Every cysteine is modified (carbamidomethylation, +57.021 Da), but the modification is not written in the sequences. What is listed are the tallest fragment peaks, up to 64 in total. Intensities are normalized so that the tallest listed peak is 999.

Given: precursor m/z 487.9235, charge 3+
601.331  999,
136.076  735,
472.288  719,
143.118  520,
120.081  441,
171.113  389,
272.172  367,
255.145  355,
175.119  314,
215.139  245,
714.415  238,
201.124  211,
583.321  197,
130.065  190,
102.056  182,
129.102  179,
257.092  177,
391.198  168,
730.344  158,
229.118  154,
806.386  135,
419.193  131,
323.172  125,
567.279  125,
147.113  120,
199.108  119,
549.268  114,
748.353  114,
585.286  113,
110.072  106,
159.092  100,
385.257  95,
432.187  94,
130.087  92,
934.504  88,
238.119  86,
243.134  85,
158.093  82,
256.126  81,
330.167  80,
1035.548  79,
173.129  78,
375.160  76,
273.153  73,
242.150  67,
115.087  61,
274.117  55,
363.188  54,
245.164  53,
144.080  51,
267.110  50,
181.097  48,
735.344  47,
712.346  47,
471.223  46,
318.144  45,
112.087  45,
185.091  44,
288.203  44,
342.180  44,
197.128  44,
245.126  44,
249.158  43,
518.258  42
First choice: VETPTGYIESLPR
Match probability: 0.99
Modifications: none
Chemical formula: C65H104N16O22
Calculated monoisotopic mass: 1460.7511 Da
Precursor error: -1.7 ppm
Taxon: Homo sapiens
Precursor neutral mass: 1460.749 Da
Residues the ladder does not order: V1-E2
Peak identities:
601.331  999 y5+,
136.076  735 immonium Y,
472.288  719 y4+,
143.118  520 none,
120.081  441 none,
171.113  389 internal TP-CO,
272.172  367 y2+,
255.145  355 y2-NH3+,
175.119  314 y1+,
215.139  245 internal IE-CO,
714.415  238 y6+,
201.124  211 a2+,
583.321  197 y5-H2O+,
130.065  190 none,
102.056  182 immonium E,
129.102  179 none,
257.092  177 none,
391.198  168 none,
730.344  158 b7-H2O+,
229.118  154 b2+,
806.386  135 none,
419.193  131 internal PTGY,
323.172  125 none,
567.279  125 b6-H2O+,
147.113  120 none,
199.108  119 internal TP,
549.268  114 none,
748.353  114 b7+,
585.286  113 b6+,
110.072  106 none,
159.092  100 none,
385.257  95 y3+,
432.187  94 none,
130.087  92 none,
934.504  88 y8+,
238.119  86 none,
243.134  85 internal IE,
158.093  82 y1-NH3+,
256.126  81 none,
330.167  80 b3+,
1035.548  79 y9+,
173.129  78 none,
375.160  76 none,
273.153  73 none,
242.150  67 none,
115.087  61 none,
274.117  55 none,
363.188  54 none,
245.164  53 none,
144.080  51 none,
267.110  50 none,
181.097  48 internal TP-H2O,
735.344  47 none,
712.346  47 none,
471.223  46 none,
318.144  45 none,
112.087  45 immonium R-NH3,
185.091  44 none,
288.203  44 none,
342.180  44 none,
197.128  44 none,
245.126  44 none,
249.158  43 none,
518.258  42 none

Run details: The material is from Homo sapiens. The data were collected using HCD fragmentation.